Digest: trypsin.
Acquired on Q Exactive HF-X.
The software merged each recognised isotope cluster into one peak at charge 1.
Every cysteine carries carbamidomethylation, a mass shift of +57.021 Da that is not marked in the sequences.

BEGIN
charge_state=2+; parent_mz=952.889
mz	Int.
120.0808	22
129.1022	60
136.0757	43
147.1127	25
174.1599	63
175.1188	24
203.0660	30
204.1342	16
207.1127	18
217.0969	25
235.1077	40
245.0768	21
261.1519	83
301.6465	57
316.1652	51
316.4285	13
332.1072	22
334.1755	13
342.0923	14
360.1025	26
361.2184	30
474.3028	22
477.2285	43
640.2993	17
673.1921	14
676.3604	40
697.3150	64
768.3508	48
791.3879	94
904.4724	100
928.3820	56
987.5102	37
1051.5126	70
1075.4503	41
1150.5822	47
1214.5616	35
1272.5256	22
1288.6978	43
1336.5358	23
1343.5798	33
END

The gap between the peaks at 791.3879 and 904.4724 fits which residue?
The match is leucine or isoleucine (L/I): gap 113.0845, residue mass 113.0841.

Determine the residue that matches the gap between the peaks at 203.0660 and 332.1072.
The spacing of 129.0412 matches glutamate (E), whose residue mass is 129.0426.

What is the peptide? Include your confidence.
SDEDDEYM[+15.9949]LDSDIVSR
Match probability: 99%

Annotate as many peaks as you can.
136.0757: Imm-Y | 175.1188: y1 | 203.0660: b2 | 332.1072: b3 | 342.0923: int DED-H2O | 360.1025: int DED | 361.2184: y3 | 474.3028: y4 | 673.1921: b6-H2O | 676.3604: y6 | 791.3879: y7 | 904.4724: y8 | 987.5102: y9-CH4SO | 1051.5126: y9 | 1214.5616: y10

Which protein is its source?
Complement C3 (c3.L, A0A1L8H349), residues 744 to 759.

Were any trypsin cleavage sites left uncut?
None.

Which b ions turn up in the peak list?
b2 and b3.